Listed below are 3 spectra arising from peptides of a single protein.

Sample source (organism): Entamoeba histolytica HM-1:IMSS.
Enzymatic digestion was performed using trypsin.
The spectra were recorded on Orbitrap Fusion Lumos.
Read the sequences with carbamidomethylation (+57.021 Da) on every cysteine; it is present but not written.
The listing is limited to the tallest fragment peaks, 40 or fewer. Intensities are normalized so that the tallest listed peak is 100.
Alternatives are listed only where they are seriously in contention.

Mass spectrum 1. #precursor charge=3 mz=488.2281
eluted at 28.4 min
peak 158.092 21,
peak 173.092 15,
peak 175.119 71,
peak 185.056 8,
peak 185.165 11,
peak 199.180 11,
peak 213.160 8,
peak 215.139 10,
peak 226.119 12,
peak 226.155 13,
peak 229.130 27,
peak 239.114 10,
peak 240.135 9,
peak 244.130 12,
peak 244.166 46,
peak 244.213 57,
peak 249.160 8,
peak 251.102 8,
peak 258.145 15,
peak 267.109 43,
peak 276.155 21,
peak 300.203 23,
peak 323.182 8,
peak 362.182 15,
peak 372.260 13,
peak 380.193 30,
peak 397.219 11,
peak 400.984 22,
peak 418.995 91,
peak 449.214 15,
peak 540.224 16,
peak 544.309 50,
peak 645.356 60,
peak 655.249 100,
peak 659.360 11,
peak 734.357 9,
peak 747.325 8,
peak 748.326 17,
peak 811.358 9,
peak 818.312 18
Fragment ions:
244.166 y2
372.260 y3
544.309 y5
645.356 y6
323.182 y6^2
267.109 b2
380.193 b3
540.224 b4
655.249 b5
818.312 b6
226.155 y2-H2O
362.182 b3-H2O
239.114 a2
244.130 internal-DK
Best candidate: HEICDYTGDKPK, high

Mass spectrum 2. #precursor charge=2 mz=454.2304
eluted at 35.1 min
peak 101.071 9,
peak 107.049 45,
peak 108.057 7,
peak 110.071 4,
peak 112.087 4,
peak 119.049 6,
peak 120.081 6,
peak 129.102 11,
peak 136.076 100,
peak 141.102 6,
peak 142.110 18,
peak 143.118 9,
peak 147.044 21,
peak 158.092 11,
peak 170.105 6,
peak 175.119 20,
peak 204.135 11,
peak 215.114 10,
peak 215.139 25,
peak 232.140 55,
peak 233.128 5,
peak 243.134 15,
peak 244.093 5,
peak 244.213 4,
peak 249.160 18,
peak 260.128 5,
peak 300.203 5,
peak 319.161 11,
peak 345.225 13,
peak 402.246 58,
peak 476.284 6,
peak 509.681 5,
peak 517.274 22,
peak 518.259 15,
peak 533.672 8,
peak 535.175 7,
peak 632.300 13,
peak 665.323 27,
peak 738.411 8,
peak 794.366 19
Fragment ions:
204.135 y2
319.161 y3
518.259 y5
665.323 y6
794.366 y7
243.134 b2
129.102 y1-H2O
215.139 a2
101.071 imm. Q
120.081 imm. F
Best candidate: IEFAQDGK, high

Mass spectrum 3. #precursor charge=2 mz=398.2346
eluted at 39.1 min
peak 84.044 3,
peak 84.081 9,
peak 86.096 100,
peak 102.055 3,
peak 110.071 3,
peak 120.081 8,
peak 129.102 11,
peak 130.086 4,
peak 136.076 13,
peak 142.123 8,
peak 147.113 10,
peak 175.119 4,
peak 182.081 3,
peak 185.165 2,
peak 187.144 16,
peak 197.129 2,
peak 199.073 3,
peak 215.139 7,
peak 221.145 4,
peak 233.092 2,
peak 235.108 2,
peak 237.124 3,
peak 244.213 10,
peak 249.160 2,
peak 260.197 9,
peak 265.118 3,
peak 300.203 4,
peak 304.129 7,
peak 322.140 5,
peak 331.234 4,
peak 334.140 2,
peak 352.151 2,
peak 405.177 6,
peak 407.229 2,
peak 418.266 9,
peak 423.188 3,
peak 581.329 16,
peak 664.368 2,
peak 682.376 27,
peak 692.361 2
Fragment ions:
147.113 y1
260.197 y2
331.234 y3
418.266 y4
581.329 y5
682.376 y6
215.139 b2
129.102 y1-H2O
130.086 y1-NH3
664.368 y6-H2O
197.129 b2-H2O
187.144 a2
237.124 internal-TY-CO
265.118 internal-TY
304.129 internal-YSA-H2O
322.140 internal-YSA
334.140 internal-TYS-H2O
352.151 internal-TYS
423.188 internal-TYSA
84.081 imm. K-NH3
86.096 imm. L/I
136.076 imm. Y
Best candidate: ITYSALK, high

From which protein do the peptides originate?
Galactose/N-acetyl-D-galactosamine lectin heavy subunit 2 (hgl2, P23502).

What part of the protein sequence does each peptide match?
ITYSALK (347-353), HEICDYTGDKPK (620-631), IEFAQDGK (670-677).

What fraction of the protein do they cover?
They cover 2% of the protein, 27 of its 1286 residues.